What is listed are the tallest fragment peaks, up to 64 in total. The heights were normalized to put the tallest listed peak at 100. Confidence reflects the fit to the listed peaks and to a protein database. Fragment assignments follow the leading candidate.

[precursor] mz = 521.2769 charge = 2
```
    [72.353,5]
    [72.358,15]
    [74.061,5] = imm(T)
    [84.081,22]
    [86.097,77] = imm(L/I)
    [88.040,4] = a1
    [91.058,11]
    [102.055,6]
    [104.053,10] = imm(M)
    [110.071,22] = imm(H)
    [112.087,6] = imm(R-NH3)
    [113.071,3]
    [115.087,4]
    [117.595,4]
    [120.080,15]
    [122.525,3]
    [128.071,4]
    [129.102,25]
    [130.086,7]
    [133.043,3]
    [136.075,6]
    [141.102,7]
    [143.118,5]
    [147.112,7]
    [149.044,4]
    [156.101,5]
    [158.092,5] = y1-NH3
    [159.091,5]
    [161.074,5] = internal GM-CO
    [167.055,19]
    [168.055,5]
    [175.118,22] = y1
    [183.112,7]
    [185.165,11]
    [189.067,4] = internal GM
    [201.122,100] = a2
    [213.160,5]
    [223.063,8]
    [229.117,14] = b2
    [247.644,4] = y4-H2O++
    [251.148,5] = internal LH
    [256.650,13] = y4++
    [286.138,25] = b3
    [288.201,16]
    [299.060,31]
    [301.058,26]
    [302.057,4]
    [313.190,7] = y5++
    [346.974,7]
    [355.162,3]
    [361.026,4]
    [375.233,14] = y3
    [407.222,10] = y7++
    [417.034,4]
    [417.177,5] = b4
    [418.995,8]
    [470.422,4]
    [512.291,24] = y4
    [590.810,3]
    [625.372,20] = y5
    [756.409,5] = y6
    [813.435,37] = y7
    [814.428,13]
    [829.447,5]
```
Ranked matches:
#1 DIGMLHTVR | 99%
Molecular formula: C44H76N14O13S
Precursor mass error: -4.3 ppm
Share of listed intensity explained: 56%
Cleavages seen: 6 of 8
Source protein: 6-carboxy-5,6,7,8-tetrahydropterin synthase (NITMOv2_4338, A0A0K2GIL9)
Position in protein: 114-122
Species: Nitrospira moscoviensis
Neutral mass: 1040.539 Da
Order not fixed by the main ion series: D1-I2, T7-V8

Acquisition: Species: Nitrospira moscoviensis. Recorded for this sample: run type: fraction series; strain: M-1; genome: NZ_CP011801.1; material: cells; medium: NOB mineral salts medium with nitrite; setting: membrane bioreactor, steady state; extract: soluble protein fraction, high pH reversed-phase fractionated; fraction: high pH fraction 4. The peptides come from proteins digested with trypsin. Note that the instrument was Q Exactive.